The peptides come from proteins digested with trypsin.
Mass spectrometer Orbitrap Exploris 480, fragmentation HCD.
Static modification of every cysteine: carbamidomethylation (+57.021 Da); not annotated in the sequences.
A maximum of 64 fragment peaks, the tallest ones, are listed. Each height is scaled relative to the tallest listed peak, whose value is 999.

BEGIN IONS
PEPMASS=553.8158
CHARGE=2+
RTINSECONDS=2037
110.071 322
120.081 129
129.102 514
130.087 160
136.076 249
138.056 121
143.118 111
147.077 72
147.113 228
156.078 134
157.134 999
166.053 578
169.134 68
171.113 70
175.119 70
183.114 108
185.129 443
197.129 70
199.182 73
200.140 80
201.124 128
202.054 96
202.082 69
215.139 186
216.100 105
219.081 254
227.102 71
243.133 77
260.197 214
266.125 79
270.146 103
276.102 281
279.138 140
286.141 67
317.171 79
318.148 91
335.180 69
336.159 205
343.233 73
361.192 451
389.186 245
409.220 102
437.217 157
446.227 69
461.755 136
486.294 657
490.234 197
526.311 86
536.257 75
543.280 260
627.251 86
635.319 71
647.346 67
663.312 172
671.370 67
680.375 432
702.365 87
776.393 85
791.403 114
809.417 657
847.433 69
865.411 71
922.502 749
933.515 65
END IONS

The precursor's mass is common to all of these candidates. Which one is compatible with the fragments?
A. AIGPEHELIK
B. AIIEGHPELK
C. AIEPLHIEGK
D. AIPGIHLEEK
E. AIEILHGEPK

Candidate B.

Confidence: confident
Marked peaks: 147.113 is y_1, 260.197 is y_2, 486.294 is y_4, 680.375 is y_6, 809.417 is y_7, 922.502 is y_8, 461.755 is y_8++, 185.129 is b_2, 847.433 is b_8, 129.102 is y_1-H2O, 130.087 is y_1-NH3, 791.403 is y_7-H2O, 157.134 is a_2, 215.139 is int. IE-CO, 227.102 is int. PE, 243.133 is int. IE, 437.217 is int. IEGH, 110.071 is immonium H